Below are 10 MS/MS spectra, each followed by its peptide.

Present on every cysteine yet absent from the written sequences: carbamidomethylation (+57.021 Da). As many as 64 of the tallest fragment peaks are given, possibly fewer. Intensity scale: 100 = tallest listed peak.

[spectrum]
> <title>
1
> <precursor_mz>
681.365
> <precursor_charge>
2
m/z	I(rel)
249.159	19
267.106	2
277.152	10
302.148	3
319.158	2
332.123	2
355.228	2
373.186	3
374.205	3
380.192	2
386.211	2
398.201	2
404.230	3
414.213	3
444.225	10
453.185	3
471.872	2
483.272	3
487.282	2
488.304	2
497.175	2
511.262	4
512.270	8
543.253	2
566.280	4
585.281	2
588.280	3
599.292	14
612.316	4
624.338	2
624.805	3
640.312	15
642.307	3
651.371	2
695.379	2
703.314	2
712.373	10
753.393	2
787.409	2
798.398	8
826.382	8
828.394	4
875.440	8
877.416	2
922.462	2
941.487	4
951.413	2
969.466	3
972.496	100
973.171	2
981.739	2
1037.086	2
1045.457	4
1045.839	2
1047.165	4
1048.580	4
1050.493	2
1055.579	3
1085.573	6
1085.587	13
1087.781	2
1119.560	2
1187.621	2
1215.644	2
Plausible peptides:
* IYLPYLHEWK, 0.99
Calculated mass: 1360.7180 Da; Protein: Tumor susceptibility gene 101 protein (TSG101, Q99816); Protein's organism: Homo sapiens
Interpreted peaks:
a2	249.16
int(HE)	267.11
b2	277.15
int(YLP)	374.21
int(LHE)	380.19
int(YLH)	414.21
y3-H2O	444.23
int(HEW)	453.19
b4	487.28
int(PYLH)	511.26
int(YLHE)	543.25
y4	599.29
y5	712.37
int(PYLHEW)	826.38
y6	875.44
y7	972.50
y8	1085.57
a9	1187.62
b9	1215.64

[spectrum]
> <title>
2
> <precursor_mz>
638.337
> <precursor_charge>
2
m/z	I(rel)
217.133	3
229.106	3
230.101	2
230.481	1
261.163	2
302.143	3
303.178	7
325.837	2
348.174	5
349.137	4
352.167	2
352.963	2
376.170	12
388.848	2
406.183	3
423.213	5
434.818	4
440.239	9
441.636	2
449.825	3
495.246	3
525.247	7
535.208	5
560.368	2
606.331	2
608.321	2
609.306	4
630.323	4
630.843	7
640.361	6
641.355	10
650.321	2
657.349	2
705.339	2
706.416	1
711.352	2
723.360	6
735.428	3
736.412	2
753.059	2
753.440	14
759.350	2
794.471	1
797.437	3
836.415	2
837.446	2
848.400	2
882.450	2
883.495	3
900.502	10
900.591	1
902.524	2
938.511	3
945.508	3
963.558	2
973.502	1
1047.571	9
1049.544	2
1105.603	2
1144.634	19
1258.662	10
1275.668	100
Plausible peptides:
* CKSFLTVHQR, 0.99
Calculated mass: 1274.6554 Da; Protein: Zinc finger protein 717 (ZNF717, Q9BY31); Protein's organism: Homo sapiens
Interpreted peaks:
y2	303.18
a3	348.17
b3	376.17
y3-NH3	423.21
y3	440.24
y5	640.36
y6-H2O	735.43
y6-NH3	736.41
y6	753.44
y7-NH3	883.50
y7	900.50
a8	945.51
b8	973.50
p	1275.67

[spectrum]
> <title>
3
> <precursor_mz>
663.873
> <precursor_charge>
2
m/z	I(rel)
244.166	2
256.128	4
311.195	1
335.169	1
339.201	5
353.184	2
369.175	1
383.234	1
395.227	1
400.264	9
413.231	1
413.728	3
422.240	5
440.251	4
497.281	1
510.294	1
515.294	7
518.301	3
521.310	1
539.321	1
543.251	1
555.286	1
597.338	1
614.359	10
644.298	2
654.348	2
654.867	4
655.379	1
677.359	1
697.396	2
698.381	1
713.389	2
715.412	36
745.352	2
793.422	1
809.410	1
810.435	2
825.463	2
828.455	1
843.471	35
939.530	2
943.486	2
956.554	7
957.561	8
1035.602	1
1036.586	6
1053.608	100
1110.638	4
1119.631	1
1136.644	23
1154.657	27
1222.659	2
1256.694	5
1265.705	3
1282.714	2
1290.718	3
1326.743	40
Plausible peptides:
* ATTPLQTVDRPK, 0.99
Calculated mass: 1325.7303 Da
Interpreted peaks:
y2	244.17
b3-H2O	256.13
b4-H2O	353.18
y3	400.26
y7-H2O²⁺	413.23
y7-NH3²⁺	413.73
y7²⁺	422.24
int(TPLQ)	440.25
y4-H2O	497.28
y4	515.29
y9-H2O²⁺	518.30
int(PLQTV)	539.32
y5-NH3	597.34
y5	614.36
int(PLQTVD)	654.35
p-H2O²⁺	654.87
y6-H2O	697.40
y6-NH3	698.38
b7	713.39
y6	715.41
y7-H2O	825.46
y7	843.47
y8-NH3	939.53
y8	956.55
y8 13C	957.56
y9-H2O	1035.60
y9-NH3	1036.59
y9	1053.61
y10-H2O	1136.64
y10	1154.66
p	1326.74

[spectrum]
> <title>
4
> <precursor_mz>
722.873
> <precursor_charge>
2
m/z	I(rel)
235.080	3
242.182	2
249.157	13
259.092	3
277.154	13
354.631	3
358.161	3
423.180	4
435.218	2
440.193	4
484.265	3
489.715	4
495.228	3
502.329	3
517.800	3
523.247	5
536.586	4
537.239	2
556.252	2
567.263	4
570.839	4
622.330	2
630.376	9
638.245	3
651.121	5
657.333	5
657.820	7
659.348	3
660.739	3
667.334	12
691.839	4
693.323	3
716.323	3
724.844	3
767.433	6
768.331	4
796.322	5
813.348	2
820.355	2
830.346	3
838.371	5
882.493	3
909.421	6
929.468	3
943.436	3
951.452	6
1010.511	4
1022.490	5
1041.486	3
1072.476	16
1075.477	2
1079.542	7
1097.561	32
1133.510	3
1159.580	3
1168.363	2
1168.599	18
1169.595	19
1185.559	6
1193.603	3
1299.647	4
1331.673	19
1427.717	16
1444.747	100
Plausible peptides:
* LYASENHQEILK, 0.99
Calculated mass: 1443.7358 Da
Interpreted peaks:
a2	249.16
b2	277.15
b4	435.22
y4	502.33
y5	630.38
y11-H2O²⁺	657.33
y11-NH3²⁺	657.82
y6	767.43
b8	943.44
y8	1010.51
b9	1072.48
y9-H2O	1079.54
y9	1097.56
y10	1168.60
y10 13C	1169.60
b10	1185.56
y11	1331.67
p	1444.75

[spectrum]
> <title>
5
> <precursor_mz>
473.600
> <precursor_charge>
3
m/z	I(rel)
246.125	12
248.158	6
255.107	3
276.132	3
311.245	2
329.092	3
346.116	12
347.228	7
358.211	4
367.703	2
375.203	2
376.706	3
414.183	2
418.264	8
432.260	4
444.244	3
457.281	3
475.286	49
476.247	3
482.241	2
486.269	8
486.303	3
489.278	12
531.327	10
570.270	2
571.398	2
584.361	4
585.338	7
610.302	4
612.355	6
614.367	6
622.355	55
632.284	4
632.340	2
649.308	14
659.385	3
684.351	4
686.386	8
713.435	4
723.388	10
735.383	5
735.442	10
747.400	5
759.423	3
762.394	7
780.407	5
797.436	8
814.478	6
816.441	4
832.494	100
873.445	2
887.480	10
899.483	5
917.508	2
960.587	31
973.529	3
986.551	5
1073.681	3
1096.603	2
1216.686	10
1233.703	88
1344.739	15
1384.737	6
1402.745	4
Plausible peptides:
* GQCIKPLFGAVTK, 0.99
Calculated mass: 1417.7752 Da; Protein: Fibrillin-1 (FBN1, P35555); Protein's organism: Homo sapiens
Interpreted peaks:
y2	248.16
int(FGA)	276.13
b3-NH3	329.09
b3	346.12
y3	347.23
int(PLF)	358.21
int(FGAV)	375.20
y4	418.26
y5-H2O	457.28
y5	475.29
int(PLFGA)	486.27
int(KPLF)	486.30
b5-NH3	570.27
int(PLFGAV)	585.34
y6	622.36
b6	684.35
y7	735.44
b7-NH3	780.41
b7	797.44
y8-H2O	814.48
y8	832.49
y9	960.59
y10	1073.68
y11-NH3	1216.69
y11	1233.70
y12-NH3	1344.74

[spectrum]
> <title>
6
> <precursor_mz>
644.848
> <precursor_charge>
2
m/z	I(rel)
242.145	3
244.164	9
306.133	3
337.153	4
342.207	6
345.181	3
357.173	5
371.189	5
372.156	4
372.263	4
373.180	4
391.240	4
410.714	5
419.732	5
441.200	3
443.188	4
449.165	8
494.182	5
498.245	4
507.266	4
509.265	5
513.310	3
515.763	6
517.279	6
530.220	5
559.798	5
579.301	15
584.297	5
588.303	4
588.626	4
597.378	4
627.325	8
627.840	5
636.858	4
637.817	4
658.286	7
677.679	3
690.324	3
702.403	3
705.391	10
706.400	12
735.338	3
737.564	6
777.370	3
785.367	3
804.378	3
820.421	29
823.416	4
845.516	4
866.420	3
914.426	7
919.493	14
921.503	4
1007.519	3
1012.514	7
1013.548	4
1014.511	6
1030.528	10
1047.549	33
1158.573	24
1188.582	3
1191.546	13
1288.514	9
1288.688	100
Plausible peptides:
* LQQVDGFEKPK, 0.99
Calculated mass: 1287.6823 Da; Protein: rRNA N(6)-adenosine-methyltransferase METTL5 (METTL5, Q9NRN9); Protein's organism: Homo sapiens
Interpreted peaks:
b2	242.15
y2	244.16
a3	342.21
y3	372.26
y7²⁺	410.71
int(DGFE)	449.17
y9-NH3²⁺	515.76
y10-H2O²⁺	579.30
b5	584.30
y10²⁺	588.30
y6	705.39
y7	820.42
y8	919.49
y9-NH3	1030.53
y9	1047.55
y10-NH3	1158.57
p	1288.69

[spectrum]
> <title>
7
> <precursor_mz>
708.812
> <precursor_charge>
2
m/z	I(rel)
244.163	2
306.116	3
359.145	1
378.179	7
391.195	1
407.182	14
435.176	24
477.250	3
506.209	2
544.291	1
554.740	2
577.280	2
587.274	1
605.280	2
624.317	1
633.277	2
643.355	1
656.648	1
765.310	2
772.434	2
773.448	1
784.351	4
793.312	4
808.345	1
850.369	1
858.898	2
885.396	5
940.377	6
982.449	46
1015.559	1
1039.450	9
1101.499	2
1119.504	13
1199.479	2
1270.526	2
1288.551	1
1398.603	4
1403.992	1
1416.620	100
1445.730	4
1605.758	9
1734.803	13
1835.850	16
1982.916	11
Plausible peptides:
* (-17.03)-QWHPTCFVCAK, 0.99
Calculated mass: 1415.6115 Da; Protein: LIM and cysteine-rich domains protein 1 (LMCD1, Q9NZU5); Protein's organism: Homo sapiens
Interpreted peaks:
y3	378.18
a3	407.18
b3	435.18
y4	477.25
int(PTCF)	506.21
a5	605.28
y5	624.32
b5	633.28
a6	765.31
y6	784.35
b6	793.31
y7	885.40
b7	940.38
y8	982.45
b8	1039.45
y9-H2O	1101.50
y9	1119.50
b9	1199.48
b10	1270.53
y10-NH3	1288.55
p	1416.62

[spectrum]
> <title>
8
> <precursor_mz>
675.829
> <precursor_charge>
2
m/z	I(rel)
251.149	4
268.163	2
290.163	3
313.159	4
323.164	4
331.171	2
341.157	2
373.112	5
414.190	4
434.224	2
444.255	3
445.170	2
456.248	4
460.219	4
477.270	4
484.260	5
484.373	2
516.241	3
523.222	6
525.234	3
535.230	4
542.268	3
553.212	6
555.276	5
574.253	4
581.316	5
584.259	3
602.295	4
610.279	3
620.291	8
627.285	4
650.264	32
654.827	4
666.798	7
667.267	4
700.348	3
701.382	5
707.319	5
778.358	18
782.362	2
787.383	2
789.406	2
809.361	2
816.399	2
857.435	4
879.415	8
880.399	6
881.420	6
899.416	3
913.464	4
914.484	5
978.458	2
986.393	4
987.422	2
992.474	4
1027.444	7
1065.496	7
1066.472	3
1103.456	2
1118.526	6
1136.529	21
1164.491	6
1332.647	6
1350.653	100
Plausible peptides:
* LTAWTKPDCMK, 0.99
Calculated mass: 1349.6472 Da; Protein: Serpin B9 (SERPINB9, P50453); Protein's organism: Homo sapiens
Interpreted peaks:
b3-H2O	268.16
int(TAWT)	460.22
y4	553.21
y10-H2O²⁺	610.28
y5	650.26
y6	778.36
y7	879.42
b8	913.46
y8	1065.50
y9-H2O	1118.53
y9	1136.53
p	1350.65

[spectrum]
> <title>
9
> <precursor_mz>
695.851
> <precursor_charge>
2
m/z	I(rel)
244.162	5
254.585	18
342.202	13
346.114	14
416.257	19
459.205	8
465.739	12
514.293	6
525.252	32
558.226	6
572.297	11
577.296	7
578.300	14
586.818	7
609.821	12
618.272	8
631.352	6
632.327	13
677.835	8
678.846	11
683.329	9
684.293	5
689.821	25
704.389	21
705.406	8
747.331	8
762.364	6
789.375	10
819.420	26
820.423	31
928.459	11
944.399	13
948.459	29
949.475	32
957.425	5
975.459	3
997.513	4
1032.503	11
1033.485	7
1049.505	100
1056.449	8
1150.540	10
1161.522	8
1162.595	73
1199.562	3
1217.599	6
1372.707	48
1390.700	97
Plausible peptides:
* EVLTEDKCLQR, 0.99
Calculated mass: 1389.6922 Da; Protein: Ubiquitin-like modifier-activating enzyme 1 (UBA1, P22314); Protein's organism: Homo sapiens
Interpreted peaks:
b3	342.20
y3	416.26
y8²⁺	525.25
b5	572.30
y5	704.39
y6	819.42
y7	948.46
b8-H2O	957.43
b8	975.46
y8	1049.51
y9	1162.60
b10-NH3	1199.56
p	1390.70

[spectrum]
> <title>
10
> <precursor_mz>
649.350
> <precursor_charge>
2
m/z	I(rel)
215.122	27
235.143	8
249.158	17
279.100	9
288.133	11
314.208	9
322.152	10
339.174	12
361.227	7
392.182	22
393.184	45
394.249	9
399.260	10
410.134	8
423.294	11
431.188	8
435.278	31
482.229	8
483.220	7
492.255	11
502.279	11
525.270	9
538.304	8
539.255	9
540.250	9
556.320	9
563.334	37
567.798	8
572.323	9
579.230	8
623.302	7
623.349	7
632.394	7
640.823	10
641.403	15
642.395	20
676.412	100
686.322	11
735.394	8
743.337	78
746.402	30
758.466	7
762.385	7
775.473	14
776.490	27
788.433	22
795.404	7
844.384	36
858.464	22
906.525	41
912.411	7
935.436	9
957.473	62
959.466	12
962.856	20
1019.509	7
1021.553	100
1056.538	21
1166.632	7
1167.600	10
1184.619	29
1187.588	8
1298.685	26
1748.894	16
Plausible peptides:
* LYDMVLQFLR, 0.99
Calculated mass: 1296.6900 Da; Protein: Negative elongation factor B (NELFB, Q8WX92); Protein's organism: Homo sapiens
Interpreted peaks:
a2	249.16
b3	392.18
y3	435.28
y8-H2O²⁺	502.28
y4	563.33
y5	676.41
y6-NH3	758.47
y6	775.47
y7	906.53
y8	1021.55
y9-NH3	1167.60
y9	1184.62

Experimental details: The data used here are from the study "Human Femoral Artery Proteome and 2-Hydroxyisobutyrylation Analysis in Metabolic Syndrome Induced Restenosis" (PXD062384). Sample: Homo sapiens. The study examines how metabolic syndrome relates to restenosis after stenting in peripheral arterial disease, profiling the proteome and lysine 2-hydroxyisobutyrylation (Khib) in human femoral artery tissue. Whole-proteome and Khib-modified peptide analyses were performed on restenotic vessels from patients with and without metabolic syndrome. Protease for the digest: trypsin. The instrument in this experiment was timsTOF Pro. The peak lists were processed by MaxQuant, which moves fragments of known charge to their 1+ m/z.